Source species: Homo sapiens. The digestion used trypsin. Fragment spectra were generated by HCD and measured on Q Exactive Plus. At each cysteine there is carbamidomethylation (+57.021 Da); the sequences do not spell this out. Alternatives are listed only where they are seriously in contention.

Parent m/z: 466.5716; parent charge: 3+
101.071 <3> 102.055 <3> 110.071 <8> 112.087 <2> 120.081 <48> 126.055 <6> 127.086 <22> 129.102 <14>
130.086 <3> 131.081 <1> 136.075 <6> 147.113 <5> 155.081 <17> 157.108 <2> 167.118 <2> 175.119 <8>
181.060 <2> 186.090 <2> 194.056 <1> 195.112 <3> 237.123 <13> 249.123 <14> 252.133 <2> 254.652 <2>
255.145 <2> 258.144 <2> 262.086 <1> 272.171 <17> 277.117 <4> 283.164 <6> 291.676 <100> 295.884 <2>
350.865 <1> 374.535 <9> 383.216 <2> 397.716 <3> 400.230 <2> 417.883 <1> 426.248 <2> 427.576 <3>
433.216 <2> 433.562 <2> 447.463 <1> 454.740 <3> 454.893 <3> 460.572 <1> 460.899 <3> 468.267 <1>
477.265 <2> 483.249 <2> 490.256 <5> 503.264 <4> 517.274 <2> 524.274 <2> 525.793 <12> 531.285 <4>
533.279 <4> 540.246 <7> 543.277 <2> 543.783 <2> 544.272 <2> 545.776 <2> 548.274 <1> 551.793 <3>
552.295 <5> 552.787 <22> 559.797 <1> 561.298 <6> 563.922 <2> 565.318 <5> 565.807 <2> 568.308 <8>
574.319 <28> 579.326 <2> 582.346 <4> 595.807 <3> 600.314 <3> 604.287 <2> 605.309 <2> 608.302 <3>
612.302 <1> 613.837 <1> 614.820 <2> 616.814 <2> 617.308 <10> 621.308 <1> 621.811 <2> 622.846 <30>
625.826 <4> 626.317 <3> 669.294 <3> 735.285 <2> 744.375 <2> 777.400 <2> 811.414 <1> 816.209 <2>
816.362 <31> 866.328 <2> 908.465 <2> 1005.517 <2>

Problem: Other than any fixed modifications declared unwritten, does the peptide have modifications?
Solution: Negative.

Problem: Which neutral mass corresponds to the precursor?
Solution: With 1.00728 as the proton mass, (m/z − 1.00728) × 3 = 1396.693 Da.

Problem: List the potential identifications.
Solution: {"FEGNRPDGPRPR": "near certain"}

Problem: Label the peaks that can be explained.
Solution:
102.055	imm. E
112.087	imm. R-NH3
120.081	imm. F
127.086	internal GP-CO
155.081	internal GP
157.108	y(1)-H2O
175.119	y(1)
249.123	a(2)
254.652	y(4)-NH3++
255.145	y(2)-NH3
272.171	y(2)
277.117	b(2)
283.164	y(5)-NH3++
291.676	y(5)++
374.535	y(10)+++
397.716	y(7)++
460.572	parent-H2O+++
460.899	parent-NH3+++
524.274	y(9)-NH3++
552.295	y(10)-H2O++
552.787	y(10)-NH3++
561.298	y(10)++
565.318	y(5)-NH3
582.346	y(5)
604.287	b(5)
612.302	b(11)++
616.814	y(11)-H2O++
617.308	y(11)-NH3++
777.400	y(7)-NH3
816.362	b(7)